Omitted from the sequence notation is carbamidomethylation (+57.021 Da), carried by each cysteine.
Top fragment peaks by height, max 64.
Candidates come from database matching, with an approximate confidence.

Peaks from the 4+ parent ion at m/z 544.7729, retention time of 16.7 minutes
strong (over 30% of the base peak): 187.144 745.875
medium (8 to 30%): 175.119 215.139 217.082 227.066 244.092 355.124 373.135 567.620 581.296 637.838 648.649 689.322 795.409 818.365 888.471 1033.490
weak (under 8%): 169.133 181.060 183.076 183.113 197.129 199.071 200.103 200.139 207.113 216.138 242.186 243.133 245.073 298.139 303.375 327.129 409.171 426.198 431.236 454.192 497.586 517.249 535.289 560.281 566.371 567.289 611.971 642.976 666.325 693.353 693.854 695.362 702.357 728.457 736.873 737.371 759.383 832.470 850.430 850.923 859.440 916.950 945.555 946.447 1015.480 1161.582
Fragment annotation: 175.119 is y1 | 431.236 is y3 | 560.281 is y4 | 689.322 is y5 | 818.365 is y6 | 183.113 is b2-H2O
Call: SLEDQVSELKTKEEEQQR (probable)
Modifications: none
Precursor mass error: -1.4 ppm
Matched intensity: 8%
Observed mass: 2175.062 Da
Residues the ladder does not order: S1-K12

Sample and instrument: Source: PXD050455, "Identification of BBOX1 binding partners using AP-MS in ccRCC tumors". Origin (species): Homo sapiens. Experimental condition: material: cell-derived xenograft tumor; extract: HA-agarose immunoprecipitate, tryptic digest. Proteins were subjected to digestion with trypsin. The instrument in this experiment was Q Exactive HF; ions were fragmented by HCD.